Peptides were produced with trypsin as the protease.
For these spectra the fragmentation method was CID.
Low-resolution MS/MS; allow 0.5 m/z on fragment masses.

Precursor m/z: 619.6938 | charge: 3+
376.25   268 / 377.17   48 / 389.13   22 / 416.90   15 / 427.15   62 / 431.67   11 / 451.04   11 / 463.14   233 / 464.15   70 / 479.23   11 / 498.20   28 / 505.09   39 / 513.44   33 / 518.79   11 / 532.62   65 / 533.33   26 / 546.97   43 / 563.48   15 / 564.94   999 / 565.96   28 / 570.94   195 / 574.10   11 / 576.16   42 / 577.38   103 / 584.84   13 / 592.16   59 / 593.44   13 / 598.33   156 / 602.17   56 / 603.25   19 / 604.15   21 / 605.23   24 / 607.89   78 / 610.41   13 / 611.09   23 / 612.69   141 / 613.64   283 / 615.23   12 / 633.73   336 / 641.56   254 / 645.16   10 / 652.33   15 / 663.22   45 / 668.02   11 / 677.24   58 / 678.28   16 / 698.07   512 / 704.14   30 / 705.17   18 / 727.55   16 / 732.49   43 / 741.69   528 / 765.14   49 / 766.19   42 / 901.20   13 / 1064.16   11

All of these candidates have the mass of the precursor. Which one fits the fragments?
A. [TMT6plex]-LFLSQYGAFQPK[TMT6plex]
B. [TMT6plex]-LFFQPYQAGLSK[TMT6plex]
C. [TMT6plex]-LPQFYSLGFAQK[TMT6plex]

Choice B ([TMT6plex]-LFFQPYQAGLSK[TMT6plex]). b and y ions that find a matching peak: 2 for A, 10 for B and 2 for C.

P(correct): 99%
Identified fragments: y1+ = 376.25, y1+ isotope = 377.17, y2+ = 463.14, y2+ isotope = 464.15, y7++ = 498.20, b6++ = 513.44, y8++ = 546.97, y3+ = 576.16, b7++ = 577.38, b8++ = 612.69, p-H2O+++ = 613.64, b9++ = 641.56, b10++ = 698.07, y5+ = 704.14, y5+ isotope = 705.17, b11++ = 741.69, b4+ = 765.14